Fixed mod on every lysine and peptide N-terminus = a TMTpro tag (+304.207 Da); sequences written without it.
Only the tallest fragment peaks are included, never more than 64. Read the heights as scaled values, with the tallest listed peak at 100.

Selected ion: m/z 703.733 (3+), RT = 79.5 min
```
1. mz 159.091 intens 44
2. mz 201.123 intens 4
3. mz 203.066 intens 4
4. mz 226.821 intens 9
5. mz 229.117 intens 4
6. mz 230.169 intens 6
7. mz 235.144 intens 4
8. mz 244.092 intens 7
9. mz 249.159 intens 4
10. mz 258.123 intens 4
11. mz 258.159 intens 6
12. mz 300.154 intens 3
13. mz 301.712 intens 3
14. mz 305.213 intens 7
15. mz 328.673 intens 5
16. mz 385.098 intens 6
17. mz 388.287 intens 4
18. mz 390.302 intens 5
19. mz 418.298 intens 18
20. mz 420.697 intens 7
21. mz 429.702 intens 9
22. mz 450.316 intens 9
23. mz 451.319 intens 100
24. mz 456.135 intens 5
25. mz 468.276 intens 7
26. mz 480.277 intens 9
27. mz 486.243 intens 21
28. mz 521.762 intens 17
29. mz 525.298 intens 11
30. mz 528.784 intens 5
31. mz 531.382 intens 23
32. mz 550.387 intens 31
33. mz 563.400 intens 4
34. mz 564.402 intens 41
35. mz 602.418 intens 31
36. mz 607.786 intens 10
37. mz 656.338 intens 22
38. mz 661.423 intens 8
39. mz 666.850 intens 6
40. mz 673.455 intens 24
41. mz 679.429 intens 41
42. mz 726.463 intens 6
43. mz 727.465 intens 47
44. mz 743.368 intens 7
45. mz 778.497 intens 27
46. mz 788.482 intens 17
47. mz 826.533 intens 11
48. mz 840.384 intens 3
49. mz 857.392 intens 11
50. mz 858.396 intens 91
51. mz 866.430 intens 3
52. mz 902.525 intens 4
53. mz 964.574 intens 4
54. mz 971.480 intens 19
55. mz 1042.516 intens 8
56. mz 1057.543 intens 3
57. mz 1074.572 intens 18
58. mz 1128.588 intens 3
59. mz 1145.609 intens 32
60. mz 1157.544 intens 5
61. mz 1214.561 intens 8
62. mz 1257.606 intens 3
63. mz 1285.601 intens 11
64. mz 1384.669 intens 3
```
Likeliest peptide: IIAADNGDAWVEVK
Estimated confidence: 99%
Share of listed intensity explained: 49%
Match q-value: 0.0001
Measured neutral mass: 2108.177 Da
Stretches of unproven order: G7-D8
Ion assignments: y1+ 451.319, Imm-W 159.091, y3+ 679.429, b9+ 1145.609, y2+ 550.387, b3+ 602.418, y4+ 778.497, b4+ 673.455, b2+ 531.382, b1+ 418.298, b8+ 1074.572, b5+ 788.482, y3-H2O+ 661.423, whole tag 305.213, internal GDA 244.092, a1+ 390.302, internal VE 229.117, internal VE-CO 201.123, b6+ 902.525, y5+ 964.574, internal AW 258.123, b9-NH3+ 1128.588, b8-NH3+ 1057.543

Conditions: Proteolytic enzyme: trypsin. For these measurements the instrument was Orbitrap Fusion Lumos.